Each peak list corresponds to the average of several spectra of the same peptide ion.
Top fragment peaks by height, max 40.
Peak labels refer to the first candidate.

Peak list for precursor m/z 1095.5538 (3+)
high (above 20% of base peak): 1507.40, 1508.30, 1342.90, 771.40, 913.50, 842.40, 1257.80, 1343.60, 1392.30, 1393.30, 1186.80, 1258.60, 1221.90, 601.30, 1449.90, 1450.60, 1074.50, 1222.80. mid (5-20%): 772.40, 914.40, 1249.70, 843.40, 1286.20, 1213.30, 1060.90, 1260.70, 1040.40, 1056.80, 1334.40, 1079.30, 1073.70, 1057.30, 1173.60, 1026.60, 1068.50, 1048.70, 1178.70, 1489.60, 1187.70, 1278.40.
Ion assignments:
| m/z | ion |
|---|---|
| 601.30 | y5 |
| 771.40 | y7 |
| 772.40 | y7 M+1 |
| 842.40 | y8 |
| 843.40 | y8 M+1 |
| 913.50 | y9 |
| 914.40 | y9 M+1 |
| 1026.60 | y10 |
| 1056.80 | b18 2+ |
| 1173.60 | y11 |
| 1186.80 | b20 2+ |
| 1213.30 | b21-H2O 2+ |
| 1257.80 | b22 2+ |
| 1260.70 | b11-H2O |
| 1286.20 | b23 2+ |
| 1342.90 | b24 2+ |
| 1392.30 | b25 2+ |
| 1449.90 | b26 2+ |
| 1507.40 | b27 2+ |
ID: EREPELAQLLVDQIYENAM[Oxidation]IAAGLVDDPR
Est. probability: 90%
Calculated mass: 3283.6395 Da
Bond coverage: 10 of 28
Order not shown by the fragments: E1-A18, P28-R29

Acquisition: Source organism: Rattus norvegicus. Precursor fragmentation: CID. Expect fragment mass errors of up to 0.5 m/z.